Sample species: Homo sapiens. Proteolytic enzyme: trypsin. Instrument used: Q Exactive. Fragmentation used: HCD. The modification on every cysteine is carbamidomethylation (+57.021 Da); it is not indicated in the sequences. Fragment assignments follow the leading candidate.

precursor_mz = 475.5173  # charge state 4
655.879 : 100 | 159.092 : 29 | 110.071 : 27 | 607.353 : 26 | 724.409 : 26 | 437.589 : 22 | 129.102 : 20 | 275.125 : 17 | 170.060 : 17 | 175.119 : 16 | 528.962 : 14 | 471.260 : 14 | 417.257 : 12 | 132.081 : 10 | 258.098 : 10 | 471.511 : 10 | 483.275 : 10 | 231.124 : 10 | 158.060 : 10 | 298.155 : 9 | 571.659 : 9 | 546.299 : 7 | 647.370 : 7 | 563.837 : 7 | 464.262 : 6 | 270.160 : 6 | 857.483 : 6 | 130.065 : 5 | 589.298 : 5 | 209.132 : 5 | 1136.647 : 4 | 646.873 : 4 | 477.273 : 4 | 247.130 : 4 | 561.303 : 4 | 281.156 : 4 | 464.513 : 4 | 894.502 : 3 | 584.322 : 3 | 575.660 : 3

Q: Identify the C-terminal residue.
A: Arginine (R)

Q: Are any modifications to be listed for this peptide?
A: No modification to report.

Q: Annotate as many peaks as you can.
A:
* 110.071 = imm H
* 159.092 = imm W
* 175.119 = y1+
* 209.132 = y4++
* 247.130 = internal-HH-CO
* 275.125 = internal-HH
* 298.155 = b2-NH3+
* 417.257 = y4+
* 437.589 = y12+++
* 471.260 = prec-NH3++++
* 471.511 = prec-NH3++++ 13C
* 483.275 = y13+++
* 528.962 = y14+++
* 546.299 = y5+
* 561.303 = b9-H2O++
* 563.837 = y10++
* 571.659 = y15+++
* 589.298 = b4+
* 607.353 = y11++
* 646.873 = y12-H2O++
* 647.370 = y12-NH3++
* 655.879 = y12++
* 724.409 = y13++
* 857.483 = y8+

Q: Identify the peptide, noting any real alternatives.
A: WKHHPSIRPTLEGGKR - very strong, 99%

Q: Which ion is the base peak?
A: Peak at m/z 655.879, assigned y12++: the last 12 residues (PSIRPTLEGGKR), charge 2+.

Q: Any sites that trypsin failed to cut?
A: The missed-cleavage count is 2, with no cut after K2 and K15.

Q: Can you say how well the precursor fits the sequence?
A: Compared with the calculated m/z (475.5170), the error amounts to +0.7 ppm.